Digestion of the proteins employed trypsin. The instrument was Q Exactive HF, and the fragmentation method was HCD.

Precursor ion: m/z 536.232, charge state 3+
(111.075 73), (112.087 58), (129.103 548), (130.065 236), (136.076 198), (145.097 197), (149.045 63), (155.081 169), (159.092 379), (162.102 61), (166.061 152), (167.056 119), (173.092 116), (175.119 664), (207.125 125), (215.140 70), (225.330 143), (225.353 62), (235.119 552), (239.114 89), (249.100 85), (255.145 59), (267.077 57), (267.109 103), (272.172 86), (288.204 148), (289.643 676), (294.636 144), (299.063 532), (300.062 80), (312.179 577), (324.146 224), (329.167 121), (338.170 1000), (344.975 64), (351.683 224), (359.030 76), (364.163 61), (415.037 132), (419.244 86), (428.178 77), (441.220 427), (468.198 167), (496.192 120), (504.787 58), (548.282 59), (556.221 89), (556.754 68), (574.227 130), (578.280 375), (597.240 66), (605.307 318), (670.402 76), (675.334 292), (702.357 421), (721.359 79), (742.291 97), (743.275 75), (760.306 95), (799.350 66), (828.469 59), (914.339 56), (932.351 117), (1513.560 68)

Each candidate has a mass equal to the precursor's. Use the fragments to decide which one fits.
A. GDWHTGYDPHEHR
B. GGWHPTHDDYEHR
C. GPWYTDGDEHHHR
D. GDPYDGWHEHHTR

Answer A: GDWHTGYDPHEHR. Matched b and y ions by option: 10 for A, 3 for B, 3 for C and 1 for D.

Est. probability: 0.98
Marked peaks:
R-NH3 immonium: 112.087
Y immonium: 136.076
W immonium: 159.092
y1: 175.119
int. PH-CO: 207.125
int. PH: 235.119
int. HT: 239.114
int. HE-H2O: 249.100
int. HE: 267.109
y4^2: 289.643
y2: 312.179
int. WH: 324.146
y5-H2O^2: 329.167
y5^2: 338.170
int. PHE: 364.163
y3: 441.220
a4: 468.198
b4: 496.192
y4: 578.280
b5: 597.240
y5: 675.334
b8-H2O: 914.339
b8: 932.351